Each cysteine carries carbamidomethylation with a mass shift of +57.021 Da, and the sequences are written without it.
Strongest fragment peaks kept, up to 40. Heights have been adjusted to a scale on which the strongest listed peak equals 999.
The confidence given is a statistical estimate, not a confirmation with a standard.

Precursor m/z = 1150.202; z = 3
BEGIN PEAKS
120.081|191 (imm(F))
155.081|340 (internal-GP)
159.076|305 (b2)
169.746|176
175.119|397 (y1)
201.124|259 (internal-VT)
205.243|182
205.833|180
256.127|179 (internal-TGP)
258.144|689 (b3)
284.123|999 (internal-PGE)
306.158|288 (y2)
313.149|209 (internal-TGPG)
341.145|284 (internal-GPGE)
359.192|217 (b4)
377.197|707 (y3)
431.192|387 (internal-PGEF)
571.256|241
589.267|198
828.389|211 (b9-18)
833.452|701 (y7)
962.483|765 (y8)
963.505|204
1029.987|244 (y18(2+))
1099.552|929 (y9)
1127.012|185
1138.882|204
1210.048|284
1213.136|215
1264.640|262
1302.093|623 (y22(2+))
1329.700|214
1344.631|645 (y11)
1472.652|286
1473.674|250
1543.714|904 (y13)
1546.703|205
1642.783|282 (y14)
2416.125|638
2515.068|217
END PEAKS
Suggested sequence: SAVTGPGEFWMQVDDSVVAQNMHETILEAMR - strong
Modified residues: none
Theoretical neutral mass: 3447.5897 Da
Matched intensity: 72%
Backbone bonds with an ion: 14 of 30
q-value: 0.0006
Protein's organism: Homo sapiens
Observed mass: 3447.584 Da
Stretches of unproven order: S1-A2, G5-F9, W10-V13, D14-V17, A19-Q20, N21-M22, T25-E28

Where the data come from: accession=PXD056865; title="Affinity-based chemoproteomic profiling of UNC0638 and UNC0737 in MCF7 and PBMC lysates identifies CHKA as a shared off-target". The sample derives from Homo sapiens. Sample details: strain: MCF7; material: whole cell lysate; extract: affinity pull-down on immobilised UNC0965 (biotinylated UNC0638). The protease here was trypsin. Recorded on Q Exactive. Where isotope peaks gave a fragment's charge, it was converted to its singly charged m/z.